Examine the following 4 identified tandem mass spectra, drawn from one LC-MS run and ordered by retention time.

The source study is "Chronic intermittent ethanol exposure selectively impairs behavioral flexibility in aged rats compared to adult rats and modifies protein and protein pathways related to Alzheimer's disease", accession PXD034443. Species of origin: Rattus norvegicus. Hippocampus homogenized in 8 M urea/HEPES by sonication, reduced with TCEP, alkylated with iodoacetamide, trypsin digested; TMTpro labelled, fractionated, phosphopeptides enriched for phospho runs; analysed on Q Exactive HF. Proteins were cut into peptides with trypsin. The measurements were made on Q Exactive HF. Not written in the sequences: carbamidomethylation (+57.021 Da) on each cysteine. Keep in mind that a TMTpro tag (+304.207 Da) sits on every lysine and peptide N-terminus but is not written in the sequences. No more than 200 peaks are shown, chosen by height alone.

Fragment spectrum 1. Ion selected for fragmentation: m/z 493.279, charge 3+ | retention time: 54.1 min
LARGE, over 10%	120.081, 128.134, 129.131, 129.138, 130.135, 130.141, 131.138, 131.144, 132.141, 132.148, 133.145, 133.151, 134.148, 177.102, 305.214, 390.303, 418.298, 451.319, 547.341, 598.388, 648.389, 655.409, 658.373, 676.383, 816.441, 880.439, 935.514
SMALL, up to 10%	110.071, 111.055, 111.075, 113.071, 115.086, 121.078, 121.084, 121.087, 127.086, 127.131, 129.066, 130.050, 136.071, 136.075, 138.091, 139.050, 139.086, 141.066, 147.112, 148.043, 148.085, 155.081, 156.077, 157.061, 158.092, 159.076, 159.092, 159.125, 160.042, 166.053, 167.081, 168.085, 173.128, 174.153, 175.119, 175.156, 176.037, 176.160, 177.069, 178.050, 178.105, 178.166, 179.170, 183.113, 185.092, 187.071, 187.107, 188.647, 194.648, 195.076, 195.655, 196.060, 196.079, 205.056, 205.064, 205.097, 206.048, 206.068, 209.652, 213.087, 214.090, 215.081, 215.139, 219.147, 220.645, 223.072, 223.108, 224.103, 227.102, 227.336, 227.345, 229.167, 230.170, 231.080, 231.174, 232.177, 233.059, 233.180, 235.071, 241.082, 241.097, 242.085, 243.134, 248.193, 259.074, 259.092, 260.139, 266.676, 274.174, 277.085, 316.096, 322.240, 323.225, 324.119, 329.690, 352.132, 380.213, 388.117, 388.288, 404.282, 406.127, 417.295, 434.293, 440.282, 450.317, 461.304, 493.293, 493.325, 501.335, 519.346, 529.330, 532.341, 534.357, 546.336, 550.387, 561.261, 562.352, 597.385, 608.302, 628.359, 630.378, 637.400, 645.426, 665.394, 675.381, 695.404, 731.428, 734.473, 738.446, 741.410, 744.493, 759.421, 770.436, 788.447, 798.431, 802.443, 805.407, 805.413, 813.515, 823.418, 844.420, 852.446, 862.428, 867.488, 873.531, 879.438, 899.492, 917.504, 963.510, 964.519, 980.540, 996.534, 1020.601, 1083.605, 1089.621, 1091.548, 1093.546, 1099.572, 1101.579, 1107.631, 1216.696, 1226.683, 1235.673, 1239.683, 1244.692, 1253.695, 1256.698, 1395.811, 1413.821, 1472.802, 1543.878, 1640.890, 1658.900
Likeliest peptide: LEEM(+15.99)GFK
Match confidence: probable
Not ruled out: IEEM(+15.99)GFK, unlikely
Intensity explained: 80%
Bonds covered: 6 of 6
Fragment assignments (first sequence):
imm. F: 120.081
imm. F iso1: 121.084
reporter ion: 127.131
reporter ion: 128.134
reporter ion: 129.131
reporter ion: 129.138
reporter ion: 130.135
reporter ion: 130.141
reporter ion: 131.138
reporter ion: 131.144
reporter ion: 132.141
reporter ion: 132.148
reporter ion: 133.145
reporter ion: 133.151
reporter ion: 134.148
int. M(+15.99)G-CO: 177.069
int. GF-CO: 177.102
int. GF-CO iso1: 178.105
int. M(+15.99)G: 205.064
int. GF: 205.097
int. M(+15.99)G iso1: 206.068
int. EE-H2O: 241.082
int. EE-H2O iso1: 242.085
int. EM(+15.99)-H2O: 259.074
int. EE: 259.092
int. EM(+15.99): 277.085
intact tag: 305.214
int. M(+15.99)GF: 352.132
int. EEM(+15.99)-H2O: 388.117
a1: 390.303
int. EEM(+15.99): 406.127
b1: 418.298
y1-NH3: 434.293
y1: 451.319
a2: 519.346
b2-H2O: 529.330
b2: 547.341
y2: 598.388
y3-H2O: 637.400
a3: 648.389
y3: 655.409
b3-H2O: 658.373
b3: 676.383
y4-CH4SO: 738.446
b4-CH4SO: 759.421
y4: 802.443
b4-H2O: 805.407
b5-CH4SO: 816.441
b4: 823.418
a5: 852.446
b5-H2O: 862.428
y5-CH4SO: 867.488
b5: 880.439
b6-CH4SO: 963.510
b6-CH4SO iso1: 964.519
y6-CH4SO: 996.534

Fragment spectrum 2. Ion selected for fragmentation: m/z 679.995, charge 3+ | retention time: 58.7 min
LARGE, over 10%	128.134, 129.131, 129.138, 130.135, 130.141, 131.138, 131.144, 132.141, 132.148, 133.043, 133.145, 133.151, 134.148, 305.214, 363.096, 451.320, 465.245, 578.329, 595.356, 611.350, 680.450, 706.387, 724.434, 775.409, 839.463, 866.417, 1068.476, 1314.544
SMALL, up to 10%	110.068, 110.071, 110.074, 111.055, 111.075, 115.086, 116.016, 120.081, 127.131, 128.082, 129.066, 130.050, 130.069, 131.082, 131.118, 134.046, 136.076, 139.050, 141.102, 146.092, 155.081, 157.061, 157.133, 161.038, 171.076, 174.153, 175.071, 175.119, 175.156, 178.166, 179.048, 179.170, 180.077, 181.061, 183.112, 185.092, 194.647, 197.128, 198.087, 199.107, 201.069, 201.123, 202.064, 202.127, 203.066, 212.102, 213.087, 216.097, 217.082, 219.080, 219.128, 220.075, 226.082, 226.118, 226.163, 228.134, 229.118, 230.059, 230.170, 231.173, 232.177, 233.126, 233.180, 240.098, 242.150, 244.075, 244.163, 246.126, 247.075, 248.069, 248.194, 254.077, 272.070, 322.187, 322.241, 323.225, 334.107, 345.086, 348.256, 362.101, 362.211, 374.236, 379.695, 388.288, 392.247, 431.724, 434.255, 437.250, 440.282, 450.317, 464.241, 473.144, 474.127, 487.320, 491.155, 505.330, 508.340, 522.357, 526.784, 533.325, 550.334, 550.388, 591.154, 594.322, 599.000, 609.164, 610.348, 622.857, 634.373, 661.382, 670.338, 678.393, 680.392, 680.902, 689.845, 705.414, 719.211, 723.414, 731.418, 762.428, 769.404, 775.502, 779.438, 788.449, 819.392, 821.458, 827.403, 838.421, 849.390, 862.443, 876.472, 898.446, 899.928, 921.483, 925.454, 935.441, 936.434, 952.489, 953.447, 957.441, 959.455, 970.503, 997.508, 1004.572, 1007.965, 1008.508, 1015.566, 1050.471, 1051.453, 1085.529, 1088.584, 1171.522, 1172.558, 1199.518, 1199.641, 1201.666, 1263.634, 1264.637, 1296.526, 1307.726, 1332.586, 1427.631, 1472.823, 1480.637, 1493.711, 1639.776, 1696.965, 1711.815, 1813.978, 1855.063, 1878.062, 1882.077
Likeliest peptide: CLQCSDMDLCK
Match confidence: confident
Not ruled out: none
Intensity explained: 81%
Bonds covered: 10 of 10
Fragment assignments:
reporter ion: 127.131
reporter ion: 128.134
reporter ion: 129.131
reporter ion: 129.138
reporter ion: 130.135
reporter ion: 130.141
reporter ion: 131.138
reporter ion: 131.144
reporter ion: 132.141
reporter ion: 132.148
imm. C(cam): 133.043
reporter ion: 133.145
reporter ion: 133.151
imm. C(cam) iso1: 134.046
reporter ion: 134.148
int. SD-CO: 175.071
int. DL-CO: 201.123
int. DL-CO iso1: 202.127
int. SD: 203.066
int. DM-CO: 219.080
int. CS-CO: 220.075
y1^2: 226.163
int. DL: 229.118
int. CS-H2O: 230.059
int. LQ: 242.150
int. DM: 247.075
int. CS: 248.069
intact tag: 305.214
int. SDM: 334.107
int. CSD-H2O: 345.086
int. DMD: 362.101
int. CSD: 363.096
a1: 437.250
y1: 451.320
b1: 465.245
int. QCSD: 491.155
a2: 550.334
b2: 578.329
y2-NH3: 594.322
y2: 611.350
a3: 678.393
b3: 706.387
y3: 724.434
y4-H2O: 821.458
a4: 838.421
y4: 839.463
b4-NH3: 849.390
b4: 866.417
a5: 925.454
b5-H2O: 935.441
y5-H2O: 952.489
b5: 953.447
y5: 970.503
b6-H2O: 1050.471
b6-NH3: 1051.453
b6: 1068.476
y6: 1085.529
a7: 1171.522
y7: 1172.558
b7: 1199.518
b8-H2O: 1296.526
b8: 1314.544
y8: 1332.586
b9: 1427.631

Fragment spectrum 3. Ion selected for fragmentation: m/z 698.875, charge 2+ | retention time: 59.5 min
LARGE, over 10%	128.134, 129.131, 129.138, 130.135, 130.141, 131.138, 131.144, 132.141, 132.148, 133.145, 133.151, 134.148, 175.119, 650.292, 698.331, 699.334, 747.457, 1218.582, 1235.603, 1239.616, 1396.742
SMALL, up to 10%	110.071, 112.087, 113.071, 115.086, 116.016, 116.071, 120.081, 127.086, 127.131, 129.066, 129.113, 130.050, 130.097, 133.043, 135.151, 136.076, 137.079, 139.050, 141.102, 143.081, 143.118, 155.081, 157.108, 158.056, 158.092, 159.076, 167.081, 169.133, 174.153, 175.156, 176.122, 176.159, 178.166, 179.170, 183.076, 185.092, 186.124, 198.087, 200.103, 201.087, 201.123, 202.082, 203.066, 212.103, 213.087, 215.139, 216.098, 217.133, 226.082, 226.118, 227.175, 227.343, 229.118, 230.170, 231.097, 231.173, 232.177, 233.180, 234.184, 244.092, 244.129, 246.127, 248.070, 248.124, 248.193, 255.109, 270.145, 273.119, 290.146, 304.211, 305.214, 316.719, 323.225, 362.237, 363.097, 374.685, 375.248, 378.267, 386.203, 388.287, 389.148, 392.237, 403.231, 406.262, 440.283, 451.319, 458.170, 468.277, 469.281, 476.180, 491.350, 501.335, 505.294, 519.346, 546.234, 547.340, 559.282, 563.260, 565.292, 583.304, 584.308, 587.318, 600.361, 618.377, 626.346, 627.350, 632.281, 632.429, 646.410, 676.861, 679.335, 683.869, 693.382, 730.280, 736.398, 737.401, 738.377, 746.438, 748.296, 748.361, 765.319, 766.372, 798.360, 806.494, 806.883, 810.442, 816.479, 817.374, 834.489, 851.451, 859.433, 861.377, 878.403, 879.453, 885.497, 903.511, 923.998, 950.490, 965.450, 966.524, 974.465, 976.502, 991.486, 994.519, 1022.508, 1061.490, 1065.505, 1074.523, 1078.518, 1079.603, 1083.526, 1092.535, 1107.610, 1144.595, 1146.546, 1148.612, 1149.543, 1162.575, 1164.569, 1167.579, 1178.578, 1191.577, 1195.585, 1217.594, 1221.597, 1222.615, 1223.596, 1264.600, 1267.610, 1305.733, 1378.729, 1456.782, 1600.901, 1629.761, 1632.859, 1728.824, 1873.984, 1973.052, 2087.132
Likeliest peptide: TLLM(+15.99)ENAER
Match confidence: probable
Not ruled out: none
Intensity explained: 58%
Bonds covered: 4 of 8
Protein match: Integrator complex subunit 13 (Ints13, A0A8I5ZWB2)
Protein positions: 145-153
Fragment assignments:
imm. R-NH3: 112.087
reporter ion: 127.131
reporter ion: 128.134
imm. R: 129.113
reporter ion: 129.131
reporter ion: 129.138
reporter ion: 130.135
reporter ion: 130.141
reporter ion: 131.138
reporter ion: 131.144
reporter ion: 132.141
reporter ion: 132.148
reporter ion: 133.145
reporter ion: 133.151
reporter ion: 134.148
reporter ion: 135.151
y1-H2O: 157.108
y1-NH3: 158.092
y1: 175.119
y1 iso1: 176.122
intact tag: 305.214
a1: 378.267
b1: 406.262
a2: 491.350
b2-H2O: 501.335
b2: 519.346
b3: 632.429
y6-NH3: 748.296
y6: 765.319
y7-NH3: 861.377
y7: 878.403
y8-NH3: 974.465
y8: 991.486
precursor: 1396.742

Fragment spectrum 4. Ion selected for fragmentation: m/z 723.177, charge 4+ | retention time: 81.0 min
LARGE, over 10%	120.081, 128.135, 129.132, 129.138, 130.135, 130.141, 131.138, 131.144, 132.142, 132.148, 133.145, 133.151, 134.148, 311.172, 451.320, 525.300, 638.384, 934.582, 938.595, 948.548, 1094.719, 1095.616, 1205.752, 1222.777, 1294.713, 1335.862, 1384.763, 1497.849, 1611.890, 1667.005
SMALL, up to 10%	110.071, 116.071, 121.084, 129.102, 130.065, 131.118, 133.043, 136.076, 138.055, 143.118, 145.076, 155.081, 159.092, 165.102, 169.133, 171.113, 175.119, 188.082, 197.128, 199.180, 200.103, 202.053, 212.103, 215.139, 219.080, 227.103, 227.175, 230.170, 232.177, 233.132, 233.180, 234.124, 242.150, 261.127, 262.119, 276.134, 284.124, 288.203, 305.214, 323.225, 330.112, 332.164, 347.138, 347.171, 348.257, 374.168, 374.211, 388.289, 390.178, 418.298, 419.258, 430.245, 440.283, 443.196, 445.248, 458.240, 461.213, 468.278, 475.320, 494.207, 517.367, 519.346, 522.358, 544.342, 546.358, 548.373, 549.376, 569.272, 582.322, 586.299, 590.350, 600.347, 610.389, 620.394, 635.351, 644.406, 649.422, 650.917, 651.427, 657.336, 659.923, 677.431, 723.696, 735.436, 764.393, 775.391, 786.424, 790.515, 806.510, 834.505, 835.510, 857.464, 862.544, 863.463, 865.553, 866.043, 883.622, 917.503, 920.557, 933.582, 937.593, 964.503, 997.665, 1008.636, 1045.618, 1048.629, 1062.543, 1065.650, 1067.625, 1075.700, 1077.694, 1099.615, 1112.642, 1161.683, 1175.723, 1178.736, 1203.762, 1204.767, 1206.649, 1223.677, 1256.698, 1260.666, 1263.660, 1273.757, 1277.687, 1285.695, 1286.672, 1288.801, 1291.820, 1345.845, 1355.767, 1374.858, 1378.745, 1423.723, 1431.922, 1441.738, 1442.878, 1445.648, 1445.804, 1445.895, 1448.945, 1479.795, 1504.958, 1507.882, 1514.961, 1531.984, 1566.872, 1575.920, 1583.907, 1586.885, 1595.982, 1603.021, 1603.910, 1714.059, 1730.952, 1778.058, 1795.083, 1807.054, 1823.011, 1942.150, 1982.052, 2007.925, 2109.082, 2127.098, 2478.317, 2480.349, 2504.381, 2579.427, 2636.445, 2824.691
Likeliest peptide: YGLPVNFQAM(+15.99)LLQPNKK
Match confidence: confident
Not ruled out: none
Intensity explained: 75%
Bonds covered: 16 of 16
Fragment assignments:
imm. F: 120.081
imm. F iso1: 121.084
reporter ion: 128.135
reporter ion: 129.132
reporter ion: 129.138
reporter ion: 130.135
reporter ion: 130.141
reporter ion: 131.138
reporter ion: 131.144
reporter ion: 132.142
reporter ion: 132.148
reporter ion: 133.145
reporter ion: 133.151
reporter ion: 134.148
imm. Y: 136.076
int. GL-CO: 143.118
int. PV-CO: 169.133
int. GL: 171.113
int. PV: 197.128
int. LL-CO: 199.180
int. QA: 200.103
int. PN: 212.103
int. AM(+15.99): 219.080
int. LL: 227.175
int. M(+15.99)L-CO: 233.132
int. NF-CO: 234.124
int. LQ: 242.150
int. M(+15.99)L: 261.127
int. NF: 262.119
int. FQ: 276.134
intact tag: 305.214
int. PVN: 311.172
int. AM(+15.99)L: 332.164
int. QAM(+15.99): 347.138
int. FQA: 347.171
int. M(+15.99)LL: 374.211
int. NFQ: 390.178
a1: 440.283
int. AM(+15.99)LL: 445.248
y1: 451.320
int. PVNF: 458.240
int. NFQA: 461.213
b1: 468.278
int. FQAM(+15.99): 494.207
b2: 525.300
int. PVNFQ: 586.299
a3: 610.389
b3: 638.384
int. PNK: 644.406
int. PVNFQA: 657.336
y6-NH3^2: 659.923
b4: 735.436
a5: 806.510
b5: 834.505
y2: 883.622
a6: 920.557
b6: 948.548
y3: 997.665
a7: 1067.625
y4-NH3: 1077.694
y4: 1094.719
b7: 1095.616
y5-NH3: 1205.752
b8-NH3: 1206.649
y5: 1222.777
b8: 1223.677
b9-NH3: 1277.687
b9: 1294.713
y6: 1335.862
y7-NH3: 1431.922
b10: 1441.738
y7: 1448.945
y8-CH4SO: 1531.984
y8: 1595.982
y9-CH4SO: 1603.021
b12-CH4SO: 1603.910
y9: 1667.005
y10-NH3: 1778.058
y10: 1795.083
y11: 1942.150